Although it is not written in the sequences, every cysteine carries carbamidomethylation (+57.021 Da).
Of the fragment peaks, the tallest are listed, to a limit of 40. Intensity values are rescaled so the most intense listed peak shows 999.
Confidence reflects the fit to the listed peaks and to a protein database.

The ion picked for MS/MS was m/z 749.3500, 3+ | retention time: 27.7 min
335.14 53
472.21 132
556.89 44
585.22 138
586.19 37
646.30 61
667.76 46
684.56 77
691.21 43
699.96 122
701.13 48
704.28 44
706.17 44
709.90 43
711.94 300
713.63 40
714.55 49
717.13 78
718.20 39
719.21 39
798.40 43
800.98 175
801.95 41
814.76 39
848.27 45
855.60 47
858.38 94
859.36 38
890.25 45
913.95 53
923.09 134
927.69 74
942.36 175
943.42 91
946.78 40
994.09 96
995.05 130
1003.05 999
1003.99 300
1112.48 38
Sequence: IKCEDSDASQGLGSNVIHCR
ID confidence: confident, 99%
Mods: only the fixed ones
Elemental formula: C89H148N30O34S2
Theoretical neutral mass: 2245.0216 Da
Error: +2.9 ppm
Bond coverage: 12 of 19
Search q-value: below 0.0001
Source protein: Pappalysin-1 (PAPPA, Q13219)
Residues whose order the peaks leave open: S6-D7, A8-Q10, G11-L12, G13-S14, N15-V16, C19-R20
Peaks accounted for: 335.14 y2, 472.21 y3, 585.22 y4, 798.40 y6, 942.36 y8, 1112.48 y10, 556.89 y10²⁺, 699.96 y13²⁺, 800.98 y15²⁺, 858.38 y16²⁺, 923.09 y17²⁺, 1003.05 y18²⁺, 711.94 y19³⁺, 646.30 b5, 848.27 b7, 994.09 y18-H2O²⁺, 586.19 y4 iso1, 943.42 y8 iso1

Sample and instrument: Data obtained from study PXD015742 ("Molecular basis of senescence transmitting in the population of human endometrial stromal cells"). The analysed material came from Homo sapiens. The sample: strain: endometrial stromal cells from menstrual blood; material: conditioned medium (secretome); treatment: sublethal H2O2 oxidative stress (senescent); time: 7 days after oxidative stress; medium: serum-free DMEM/F12, 16 h conditioning. Proteolysis was carried out with trypsin. Data were collected on LTQ Orbitrap Velos. Fragment tolerance: 0.5 m/z.